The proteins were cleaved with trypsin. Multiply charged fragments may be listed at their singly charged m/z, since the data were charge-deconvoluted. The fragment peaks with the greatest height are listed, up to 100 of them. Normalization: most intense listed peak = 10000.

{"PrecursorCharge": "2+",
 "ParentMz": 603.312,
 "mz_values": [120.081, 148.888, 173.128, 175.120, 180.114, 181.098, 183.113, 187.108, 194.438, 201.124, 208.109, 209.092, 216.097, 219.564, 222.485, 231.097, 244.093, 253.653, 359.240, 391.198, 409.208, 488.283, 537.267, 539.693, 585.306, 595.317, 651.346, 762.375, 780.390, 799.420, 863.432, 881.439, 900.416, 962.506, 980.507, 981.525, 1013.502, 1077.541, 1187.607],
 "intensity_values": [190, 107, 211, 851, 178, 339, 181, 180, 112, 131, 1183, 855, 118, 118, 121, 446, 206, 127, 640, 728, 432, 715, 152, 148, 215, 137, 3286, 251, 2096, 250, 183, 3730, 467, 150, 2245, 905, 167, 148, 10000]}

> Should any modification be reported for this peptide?
No.

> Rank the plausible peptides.
QPVTEYEAIR
Certainty: very high

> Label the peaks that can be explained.
y7 at 881.44; y5 at 651.35; y8 at 980.51; y6 at 780.39; b2-H2O at 208.11; b2-NH3 at 209.09; y1 at 175.12; y4 at 488.28; y3 at 359.24; b8-H2O at 900.42; int(TE) at 231.10; b4-NH3 at 409.21; y6-H2O at 762.38; int(VT-CO) at 173.13; y7-H2O at 863.43; int(VT-H2O) at 183.11; b9-H2O at 1013.50; b5-H2O at 537.27; int(VT) at 201.12

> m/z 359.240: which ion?
Peak at m/z 359.240, assigned y3: the last 3 residues (AIR), charge 1+.